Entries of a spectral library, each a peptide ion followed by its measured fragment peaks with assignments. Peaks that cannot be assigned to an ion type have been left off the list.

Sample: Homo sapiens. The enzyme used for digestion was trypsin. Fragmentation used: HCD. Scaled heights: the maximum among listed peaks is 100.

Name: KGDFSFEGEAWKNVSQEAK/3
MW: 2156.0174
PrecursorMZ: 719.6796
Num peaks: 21
120.081 15 F immonium
129.102 100 y1-18
130.087 12 y1-17
147.113 31 y1
159.092 28 W immonium
218.150 42 y2
452.250 13 y8^2
562.284 19 y5
661.357 14 y6
713.677 11 p-18^3
714.007 44 p-17^3
714.341 65 p-17^3 isotope
775.394 43 y7
811.902 11 y14^2
903.489 24 y8
928.941 12 y16^2
997.430 19 b9
1014.971 33 y18^2
1015.471 45 y18^2 isotope
1068.463 26 b10
1254.547 18 b11
Certainty: 99%

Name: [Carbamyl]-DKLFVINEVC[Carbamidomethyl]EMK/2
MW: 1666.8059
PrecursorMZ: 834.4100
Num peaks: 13
120.081 23 F immonium
129.102 100 y1-18
147.113 10 y1
278.153 12 y2
287.135 28 b2
382.208 78 b3-18
400.220 26 b3
547.285 15 b4
567.223 25 y4
909.380 31 y7
1022.474 63 y8
1121.515 25 y9
1268.603 68 y10
Certainty: 99%

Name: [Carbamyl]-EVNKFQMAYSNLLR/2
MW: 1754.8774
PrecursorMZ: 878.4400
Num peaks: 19
136.075 6 Y immonium
145.061 6 a1
173.055 40 b1
175.118 24 y1
243.145 35 int. NK
272.124 17 b2
288.201 7 y2
602.361 27 y5
644.301 8 b5-17
685.868 19 y11^2
742.892 7 y12^2
765.422 34 y6
792.423 9 y13^2
836.460 46 y7
869.930 7 p-17^2
967.500 51 y8
1095.559 97 y9
1242.631 100 y10
1484.770 6 y12
Certainty: 90%